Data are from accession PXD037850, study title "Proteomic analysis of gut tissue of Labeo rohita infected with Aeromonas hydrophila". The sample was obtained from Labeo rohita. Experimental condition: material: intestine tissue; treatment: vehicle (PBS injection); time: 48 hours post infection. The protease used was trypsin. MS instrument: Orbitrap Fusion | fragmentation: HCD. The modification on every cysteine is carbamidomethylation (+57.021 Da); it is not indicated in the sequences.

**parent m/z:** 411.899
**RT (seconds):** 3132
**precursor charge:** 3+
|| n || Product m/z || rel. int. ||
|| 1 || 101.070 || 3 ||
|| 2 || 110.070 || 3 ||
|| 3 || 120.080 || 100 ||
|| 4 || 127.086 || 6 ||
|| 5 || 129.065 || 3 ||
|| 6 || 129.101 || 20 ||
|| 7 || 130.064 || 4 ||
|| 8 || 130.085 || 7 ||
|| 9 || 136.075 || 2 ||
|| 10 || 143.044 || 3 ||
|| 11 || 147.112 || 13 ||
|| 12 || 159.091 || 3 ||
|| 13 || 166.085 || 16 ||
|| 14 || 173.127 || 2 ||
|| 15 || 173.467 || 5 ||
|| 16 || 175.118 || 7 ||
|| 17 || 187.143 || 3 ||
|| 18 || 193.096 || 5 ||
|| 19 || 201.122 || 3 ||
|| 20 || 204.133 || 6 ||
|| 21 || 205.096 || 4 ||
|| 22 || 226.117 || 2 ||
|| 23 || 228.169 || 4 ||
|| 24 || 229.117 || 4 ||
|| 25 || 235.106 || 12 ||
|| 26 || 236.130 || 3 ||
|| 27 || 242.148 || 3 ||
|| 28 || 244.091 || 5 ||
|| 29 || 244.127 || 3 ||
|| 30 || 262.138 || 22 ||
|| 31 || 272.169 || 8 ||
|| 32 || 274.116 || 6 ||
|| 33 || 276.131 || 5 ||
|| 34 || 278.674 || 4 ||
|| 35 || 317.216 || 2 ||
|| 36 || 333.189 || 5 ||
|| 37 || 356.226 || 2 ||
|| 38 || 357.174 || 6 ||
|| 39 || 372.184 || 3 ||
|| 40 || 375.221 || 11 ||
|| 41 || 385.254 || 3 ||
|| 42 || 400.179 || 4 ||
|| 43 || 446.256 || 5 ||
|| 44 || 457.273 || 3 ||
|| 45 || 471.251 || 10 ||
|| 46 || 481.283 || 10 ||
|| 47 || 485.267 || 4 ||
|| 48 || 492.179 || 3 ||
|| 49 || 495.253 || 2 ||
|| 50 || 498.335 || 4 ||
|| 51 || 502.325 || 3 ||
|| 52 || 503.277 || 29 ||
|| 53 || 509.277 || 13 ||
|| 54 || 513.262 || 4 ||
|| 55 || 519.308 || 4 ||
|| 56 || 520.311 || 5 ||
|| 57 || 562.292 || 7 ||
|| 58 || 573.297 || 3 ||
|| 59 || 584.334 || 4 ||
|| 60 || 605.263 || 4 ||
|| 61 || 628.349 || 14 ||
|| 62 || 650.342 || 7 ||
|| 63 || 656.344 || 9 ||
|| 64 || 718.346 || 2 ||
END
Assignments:
* 147.112 = y1
* 262.138 = y2
* 375.221 = y3
* 446.256 = y4
* 503.277 = y5
* 650.342 = y6
* 228.169 = b2
* 356.226 = b3
* 471.251 = b4
* 236.130 = b4^2+
* 584.334 = b5
* 129.101 = y1-H2O
* 130.085 = y1-NH3
* 244.127 = y2-H2O
* 485.267 = y5-H2O
* 129.065 = internal GA
* 201.122 = internal DL-CO
* 205.096 = internal FG
* 229.117 = internal DL
* 242.148 = internal GAL
* 244.091 = internal QD
* 276.131 = internal FGA
* 357.174 = internal QDL
* 372.184 = internal KQD
* 101.070 = Imm-Q
* 120.080 = Imm-F
Candidate peptides:
1. VKQDLFGALDK (prob. 99%)
Formula: C56H92N14O17
Share of listed intensity explained: 58%
Bonds covered: 9 of 10
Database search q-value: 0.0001
Observed mass: 1232.675 Da
Order taken from the database: V1-K2